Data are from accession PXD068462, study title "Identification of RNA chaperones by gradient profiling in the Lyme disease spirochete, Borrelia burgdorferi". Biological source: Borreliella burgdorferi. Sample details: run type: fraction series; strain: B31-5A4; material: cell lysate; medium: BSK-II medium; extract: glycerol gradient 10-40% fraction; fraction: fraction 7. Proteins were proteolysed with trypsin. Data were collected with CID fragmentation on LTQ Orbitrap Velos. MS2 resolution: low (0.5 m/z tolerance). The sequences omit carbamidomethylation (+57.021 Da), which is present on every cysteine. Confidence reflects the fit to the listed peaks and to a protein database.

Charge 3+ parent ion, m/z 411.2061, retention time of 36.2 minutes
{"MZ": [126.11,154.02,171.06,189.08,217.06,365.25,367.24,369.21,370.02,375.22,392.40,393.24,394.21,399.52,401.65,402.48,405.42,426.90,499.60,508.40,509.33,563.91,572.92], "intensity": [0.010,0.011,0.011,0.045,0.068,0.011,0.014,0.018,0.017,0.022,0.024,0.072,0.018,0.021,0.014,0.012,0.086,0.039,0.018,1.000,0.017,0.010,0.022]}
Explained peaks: y8^2 = 508.40; p-18^3 = 405.42; b2 = 217.06; a2 = 189.08; y7^2 = 426.90; y9^2 = 572.92
Putative peptide: SEYNNLHVQK (90%)
Modifications: none; Precursor error: -2.3 ppm; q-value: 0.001; Source protein: Probable M18 family aminopeptidase 1 (apeA, P0C925); Measured neutral mass: 1230.596 Da